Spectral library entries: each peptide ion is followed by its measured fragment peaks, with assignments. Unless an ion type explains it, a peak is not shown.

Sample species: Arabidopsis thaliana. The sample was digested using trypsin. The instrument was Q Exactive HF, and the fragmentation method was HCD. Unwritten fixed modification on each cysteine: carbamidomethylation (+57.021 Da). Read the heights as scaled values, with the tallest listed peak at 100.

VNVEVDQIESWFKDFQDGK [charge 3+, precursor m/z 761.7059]
BEGIN PEAKS
214.119  100 <b2>;
186.124  32 <a2>;
921.439  28 <y15²⁺>;
1386.635  28 <y11>;
343.162  26 <internal-NVE>;
204.135  26 <y2>;
871.906  25 <y14²⁺>;
1257.591  23 <y10>;
984.478  23 <y8>;
985.960  23 <y16²⁺>;
244.094  23 <internal-DQ>;
229.118  21 <internal-VE>;
197.092  21 <b2-NH3>;
709.315  20 <y6>;
837.410  18 <y7>;
594.289  16 <y5>;
201.123  16 <internal-VE-CO>;
1035.497  15 <y17²⁺>;
319.162  15 <y3>;
313.188  15 <b3>;
391.199  14 <internal-FKD>;
1170.557  13 <y9>;
805.880  11 <y13-NH3²⁺>;
1499.714  10 <y12>;
814.392  10 <y13²⁺>;
442.230  10 <b4>;
750.362  9 <y12²⁺>;
159.092  8 <W immonium>;
472.203  8 <internal-EVDQ>;
243.134  8 <internal-IE>;
357.177  8 <internal-DQI>;
976.957  8 <y16-H2O²⁺>
END PEAKS
Confidence in the match: 99%

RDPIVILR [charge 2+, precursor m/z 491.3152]
BEGIN PEAKS
710.493  100 <y6>;
175.119  73 <y1>;
272.136  59 <b2>;
482.801  35 <prec-NH3²⁺>;
581.343  27 <b5>;
694.427  26 <b6>;
807.511  17 <b7>;
255.109  16 <b2-NH3>;
825.522  14 <y7>;
271.177  13 <y2-NH3>;
158.093  12 <y1-NH3>;
666.431  10 <a6>;
213.087  10 <internal-DP>;
157.108  10 <y1-H2O>;
482.268  8 <b4>;
310.212  8 <internal-PIV>;
500.356  8 <y4>;
183.149  8 <internal-PI-CO>;
553.347  6 <a5>;
211.145  6 <internal-PI>;
288.204  6 <y2>;
401.287  6 <y3>
END PEAKS
Confidence in the match: 99%

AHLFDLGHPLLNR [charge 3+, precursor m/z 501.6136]
BEGIN PEAKS
612.383  100 <y5>;
209.103  60 <b2>;
515.330  15 <y4>;
181.109  15 <a2>;
306.695  14 <y5²⁺>;
806.463  14 <y7>;
402.247  14 <y3>;
322.188  14 <b3>;
754.388  9 <b7>;
175.119  9 <y1>;
376.187  9 <internal-LFD>;
591.325  9 <y10²⁺>;
1034.574  7 <y9>;
647.867  7 <y11²⁺>;
749.441  6 <y6>;
233.165  6 <internal-LF-CO>;
595.358  6 <y5-NH3>;
183.149  6 <internal-PL-CO>;
375.226  6 <y6²⁺>;
460.278  6 <y8²⁺>;
251.150  5 <internal-HL>;
211.144  5 <internal-PL>;
478.267  5 <y12³⁺ 13C>;
477.932  4 <y12³⁺>;
919.552  4 <y8>;
385.218  4 <y3-NH3>;
223.155  4 <internal-HL-CO>;
167.094  4 <internal-GH-CO>;
308.171  4 <internal-LGH>;
518.293  4 <y9²⁺ 13C>;
517.789  4 <y9²⁺>;
289.162  4 <y2>;
195.089  3 <internal-GH>;
263.103  3 <internal-FD>;
403.737  3 <y7²⁺>;
272.136  3 <y2-NH3>;
261.158  2 <internal-LF>
END PEAKS
Confidence in the match: 99%